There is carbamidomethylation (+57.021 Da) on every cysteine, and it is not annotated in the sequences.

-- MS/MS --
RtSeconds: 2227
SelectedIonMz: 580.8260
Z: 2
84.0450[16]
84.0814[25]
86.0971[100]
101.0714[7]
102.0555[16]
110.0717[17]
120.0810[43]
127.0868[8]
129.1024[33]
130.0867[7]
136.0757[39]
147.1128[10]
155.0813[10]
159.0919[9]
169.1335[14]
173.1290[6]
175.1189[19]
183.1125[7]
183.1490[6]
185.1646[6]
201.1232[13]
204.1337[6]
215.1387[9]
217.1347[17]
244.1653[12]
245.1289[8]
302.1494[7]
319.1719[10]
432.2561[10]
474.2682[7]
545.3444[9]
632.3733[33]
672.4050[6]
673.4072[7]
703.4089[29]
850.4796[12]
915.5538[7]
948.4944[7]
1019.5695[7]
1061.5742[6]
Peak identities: y1 at 175.1189, y3 at 319.1719, y4 at 432.2561, y5 at 545.3444, y6 at 632.3733, y7 at 703.4089, y8 at 850.4796, y9++ at 474.2682, y11 at 1061.5742, y3-NH3 at 302.1494, a2 at 129.1024, int(GP-CO) at 127.0868, int(GP) at 155.0813, int(SL-CO) at 173.1290, int(SL-H2O) at 183.1125, int(SL) at 201.1232, int(PF-CO) at 217.1347, int(PF) at 245.1289, immonium L/I at 86.0971, immonium F at 120.0810
Ranked matches:
* VGGPFASLISGR, probability 99%
Modifications: none
Monoisotopic mass: 1159.6350 Da
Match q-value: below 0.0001
Neutral mass: 1159.637 Da

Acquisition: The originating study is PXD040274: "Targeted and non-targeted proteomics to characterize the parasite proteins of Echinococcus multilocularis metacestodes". Species: Echinococcus multilocularis. Recorded for this sample: material: metacestode vesicle tissue; method: nanoLC C18, Q Exactive, data-dependent label-free. Digest: trypsin. Fragmentation = HCD.